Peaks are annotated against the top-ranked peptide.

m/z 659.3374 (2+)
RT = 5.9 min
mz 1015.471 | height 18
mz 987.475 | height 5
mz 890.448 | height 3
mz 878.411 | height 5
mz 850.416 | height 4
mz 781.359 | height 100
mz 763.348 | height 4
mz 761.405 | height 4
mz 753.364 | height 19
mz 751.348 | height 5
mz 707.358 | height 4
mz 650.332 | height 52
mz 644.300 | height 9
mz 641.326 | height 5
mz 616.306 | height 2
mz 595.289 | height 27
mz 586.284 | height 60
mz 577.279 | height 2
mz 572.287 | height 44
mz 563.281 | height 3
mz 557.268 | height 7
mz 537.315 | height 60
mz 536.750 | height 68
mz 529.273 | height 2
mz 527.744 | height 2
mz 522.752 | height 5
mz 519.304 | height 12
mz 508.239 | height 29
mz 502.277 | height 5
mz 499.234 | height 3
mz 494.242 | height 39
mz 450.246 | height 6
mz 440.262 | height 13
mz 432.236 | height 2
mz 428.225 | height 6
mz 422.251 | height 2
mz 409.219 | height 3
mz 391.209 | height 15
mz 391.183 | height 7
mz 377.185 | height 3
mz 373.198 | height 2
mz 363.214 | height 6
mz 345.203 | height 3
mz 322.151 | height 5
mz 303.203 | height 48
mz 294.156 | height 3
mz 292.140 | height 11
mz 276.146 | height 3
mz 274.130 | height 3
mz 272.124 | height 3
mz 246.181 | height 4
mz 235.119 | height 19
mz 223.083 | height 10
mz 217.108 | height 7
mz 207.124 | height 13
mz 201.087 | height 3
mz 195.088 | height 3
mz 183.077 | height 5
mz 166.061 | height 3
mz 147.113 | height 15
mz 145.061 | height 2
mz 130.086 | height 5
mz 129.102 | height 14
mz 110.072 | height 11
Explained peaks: 110.072 imm H | 129.102 y1-H2O | 130.086 y1-NH3 | 147.113 y1 | 183.077 b2-H2O | 195.088 int HG | 201.087 b2 | 207.124 int HP-CO | 235.119 int HP | 246.181 y2 | 272.124 b3 | 292.140 int PHG | 294.156 int HGV | 303.203 y3 | 322.151 int SHP | 391.183 b7 2+ | 391.209 int PHGV | 422.251 y4-H2O | 428.225 b4 | 440.262 y4 | 499.234 b9-H2O 2+ | 508.239 b9 2+ | 527.744 b10-H2O 2+ | 529.273 a5 | 536.750 b10 2+ | 537.315 y5 | 557.268 b5 | 577.279 b11-H2O 2+ | 586.284 b11 2+ | 616.306 a6 | 644.300 b6 | 650.332 prec-H2O 2+ | 753.364 a7 | 761.405 y7 | 763.348 b7-H2O | 781.359 b7 | 850.416 a8 | 878.411 b8 | 890.448 y8 | 987.475 a9 | 1015.471 b9
Sequence: (ac)-SAARESHPHGVK
ID confidence: very strong, 99%
Could also be: none
Explained intensity: 77%; Bonds covered: 10 of 11; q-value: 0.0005

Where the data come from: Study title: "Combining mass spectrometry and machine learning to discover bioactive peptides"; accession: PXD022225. In terms of species, the sample is from Mus musculus. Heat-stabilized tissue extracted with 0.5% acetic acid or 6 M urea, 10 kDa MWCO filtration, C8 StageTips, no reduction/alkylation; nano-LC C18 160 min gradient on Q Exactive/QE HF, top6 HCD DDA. Experimental condition: material: liver; strain: C57BL/KS; genotype: Lepr db/+; health: lean control; time: age 15 weeks. No enzymatic digestion preceded the measurement of these peptides. The fragmentation method was HCD.